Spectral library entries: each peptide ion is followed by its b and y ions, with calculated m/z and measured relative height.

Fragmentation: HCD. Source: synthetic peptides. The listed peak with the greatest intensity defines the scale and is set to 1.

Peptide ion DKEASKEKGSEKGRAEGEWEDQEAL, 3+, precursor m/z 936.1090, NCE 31
1338.1127;0.164 b24(2+)
1302.5941;0.245 b23(2+)
1282.0990;0.123 y23(2+)
1238.0728;0.347 b22(2+)
1182.0591;0.136 y21(2+)
1174.0435;1.000 b21(2+)
1116.5300;0.989 b20(2+)
1052.0087;0.585 b19(2+)
958.9691;0.506 b18(2+)
916.4734;0.144 b8
865.9370;0.208 b16(2+)
788.3785;0.130 b7
659.3359;0.267 b6
444.2089;0.194 b4
373.1718;0.220 b3
244.1292;0.219 b2
203.1390;0.531 y2
132.1019;0.403 y1

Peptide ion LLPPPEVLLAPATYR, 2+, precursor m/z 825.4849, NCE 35
1326.7416;0.136 y12
1229.6888;0.246 y11
1003.5935;0.102 y9
904.5251;0.120 y8
791.4410;0.268 y7
712.4008;0.451 y13(2+)
678.3569;0.249 y6
663.8745;1.000 y12(2+)
615.3481;0.149 y11(2+)
607.3198;0.255 y5
518.3337;0.111 b5
502.3004;0.159 y9(2+)
324.2282;0.180 b3
227.1754;0.351 b2
175.1190;0.583 y1

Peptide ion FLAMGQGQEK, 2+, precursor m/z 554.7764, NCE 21
961.4772;0.047 y9
848.3931;1.000 y8
833.3975;0.005 b8
777.3560;0.315 y7
648.3174;0.024 b6
646.3155;0.339 y6
589.2940;0.030 y5
520.2588;0.005 b5
481.2422;0.059 y9(2+)
463.2374;0.047 b4
461.2354;0.052 y4
424.7002;0.109 y8(2+)
404.2140;0.006 y3
389.1816;0.008 y7(2+)
332.1969;0.296 b3
276.1554;0.019 y2
261.1598;0.517 b2
147.1128;0.019 y1

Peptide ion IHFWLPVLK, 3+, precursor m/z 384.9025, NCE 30
697.3820;0.079 b5
584.2980;0.195 b4
456.3181;0.843 y4
398.2187;1.000 b3
359.2653;0.158 y3
292.6526;0.023 b4(2+)
260.1969;0.598 y2
251.1503;0.659 b2
228.6627;0.430 y4(2+)
147.1128;0.311 y1

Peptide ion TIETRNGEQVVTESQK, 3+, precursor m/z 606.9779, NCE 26
1128.5643;0.033 b10
1029.4960;0.055 b9
901.4374;0.109 b8
859.4394;0.038 y15(2+)
802.8973;1.000 y14(2+)
790.4305;0.103 y7
772.3948;0.045 b7
738.3761;0.112 y13(2+)
691.3621;0.224 y6
687.8522;0.028 y12(2+)
592.2937;0.192 y5
564.7858;0.052 b10(2+)
515.2516;0.104 b9(2+)
491.2460;0.034 y4
451.2223;0.029 b8(2+)
445.2293;0.016 b4
362.2034;0.035 y3
346.1847;0.015 y6(2+)
275.1714;0.009 y2
215.1390;0.173 b2
147.1128;0.064 y1